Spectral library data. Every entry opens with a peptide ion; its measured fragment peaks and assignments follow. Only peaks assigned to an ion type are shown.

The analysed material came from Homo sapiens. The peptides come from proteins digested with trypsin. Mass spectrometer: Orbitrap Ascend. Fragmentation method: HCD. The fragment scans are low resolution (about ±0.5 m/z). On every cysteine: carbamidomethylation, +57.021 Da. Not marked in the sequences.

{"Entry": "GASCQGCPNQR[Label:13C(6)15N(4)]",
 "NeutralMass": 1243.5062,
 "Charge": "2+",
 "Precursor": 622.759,
 "mz": [342.8,376.0,524.2,543.2,558.8,684.2,741.3,869.4],
 "intensity": [14,14,100,14,25,18,67,31],
 "label": ["y5++","b4","y4","b6-H2O","y9++","y5","y6","y7"]}
Conf.: firm, 99%

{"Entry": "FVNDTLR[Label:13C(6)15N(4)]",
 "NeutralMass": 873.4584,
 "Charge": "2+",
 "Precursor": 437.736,
 "mz": [185.1,219.1,247.2,298.1,381.2,399.2,514.3,610.3,611.3,628.4,690.3,727.4],
 "intensity": [23,43,8,6,5,23,10,6,9,100,7,22],
 "label": ["y1","a2","b2","y2","y3-H2O","y3","y4","y5-H2O","y5-NH3","y5","b6","y6"]}
Conf.: firm, 99%

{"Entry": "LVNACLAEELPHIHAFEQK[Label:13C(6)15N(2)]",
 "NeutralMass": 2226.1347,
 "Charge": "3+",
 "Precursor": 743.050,
 "mz": [213.2,327.2,398.2,630.4,767.4,778.9,880.5,915.6,951.3,1008.0,1017.7,1057.6,1114.7,1115.6,1227.7,1356.9],
 "intensity": [29,22,20,23,36,51,20,61,29,31,38,17,100,30,20,13],
 "label": ["b2","b3","b4","y5","y6","y13++","y7","y15++","y16++","y17++","y8","y18++","y9","y9 M+1","y10","y11"]}
Conf.: firm, 98%